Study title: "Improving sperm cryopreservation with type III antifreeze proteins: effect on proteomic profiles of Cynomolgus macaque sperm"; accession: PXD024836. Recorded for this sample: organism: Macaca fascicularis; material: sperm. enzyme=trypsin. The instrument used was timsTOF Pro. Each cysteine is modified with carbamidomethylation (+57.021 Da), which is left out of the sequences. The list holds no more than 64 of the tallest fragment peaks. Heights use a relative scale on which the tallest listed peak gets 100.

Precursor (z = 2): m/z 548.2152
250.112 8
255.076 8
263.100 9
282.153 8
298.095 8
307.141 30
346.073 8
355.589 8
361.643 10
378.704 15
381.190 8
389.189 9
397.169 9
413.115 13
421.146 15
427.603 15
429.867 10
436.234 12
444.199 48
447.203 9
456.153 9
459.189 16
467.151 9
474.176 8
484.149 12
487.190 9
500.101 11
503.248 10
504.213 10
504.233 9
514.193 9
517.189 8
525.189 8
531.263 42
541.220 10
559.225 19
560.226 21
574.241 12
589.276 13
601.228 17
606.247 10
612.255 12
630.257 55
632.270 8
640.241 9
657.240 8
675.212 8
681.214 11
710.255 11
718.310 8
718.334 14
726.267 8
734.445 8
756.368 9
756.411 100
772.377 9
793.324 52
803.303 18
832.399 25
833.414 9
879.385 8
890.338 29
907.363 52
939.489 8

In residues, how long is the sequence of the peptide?
Residues: 9.

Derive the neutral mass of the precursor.
From (m/z − 1.00728) × 2 we get 1094.416 Da.

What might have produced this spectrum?
  GMNYADHCK, probability 0.99

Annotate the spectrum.
y(2)+ 307.141, y(6)++ 397.169, y(3)+ 444.199, int(YADH) 487.190, y(4)-H2O+ 541.220, y(4)+ 559.225, y(5)-H2O+ 612.255, y(5)+ 630.257, y(6)+ 793.324, y(7)-NH3+ 890.338, y(7)+ 907.363

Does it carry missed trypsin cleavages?
No missed sites.

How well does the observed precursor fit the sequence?
The computed m/z is 548.2210; the error is therefore -10.5 ppm.

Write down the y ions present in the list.
y2, y3, y4, y5, y6 and y7.